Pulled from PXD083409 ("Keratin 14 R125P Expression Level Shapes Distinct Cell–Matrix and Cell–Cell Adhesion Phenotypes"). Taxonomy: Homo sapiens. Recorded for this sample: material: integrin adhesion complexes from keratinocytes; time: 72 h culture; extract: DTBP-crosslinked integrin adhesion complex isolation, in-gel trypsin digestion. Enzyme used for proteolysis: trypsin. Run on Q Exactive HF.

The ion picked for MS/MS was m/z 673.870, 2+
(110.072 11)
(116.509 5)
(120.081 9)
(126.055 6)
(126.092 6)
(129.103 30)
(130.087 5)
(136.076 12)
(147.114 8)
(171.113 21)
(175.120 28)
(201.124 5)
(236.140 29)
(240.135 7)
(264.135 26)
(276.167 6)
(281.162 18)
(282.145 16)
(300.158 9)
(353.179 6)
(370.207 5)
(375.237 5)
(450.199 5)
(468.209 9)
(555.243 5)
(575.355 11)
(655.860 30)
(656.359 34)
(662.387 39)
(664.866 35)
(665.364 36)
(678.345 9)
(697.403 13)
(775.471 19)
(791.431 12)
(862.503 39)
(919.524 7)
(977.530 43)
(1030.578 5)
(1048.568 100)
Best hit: (+42.01)-QKADSLSSLVTR
Confidence: likely, 75%
Not ruled out: QK(+42.01)ADSLSSLVTR - long shot, 15%
Same sequence; the site is what is uncertain.
Protein match: Laminin subunit gamma-2 (LAMC2, Q13753)
Position in protein: 876-887
Species: Homo sapiens
Labelled peaks for the first candidate:
1048.568: y10
977.530: y9
862.503: y8
662.387: y6
665.364: precursor-H2O(2+) isotope
664.866: precursor-H2O(2+)
175.120: y1
775.471: y7
281.162: b2-H2O
282.145: b2-NH3
575.355: y5
468.209: b4-NH3
276.167: y2
375.237: y3
370.207: b3
555.243: b5-NH3
201.124: internal SL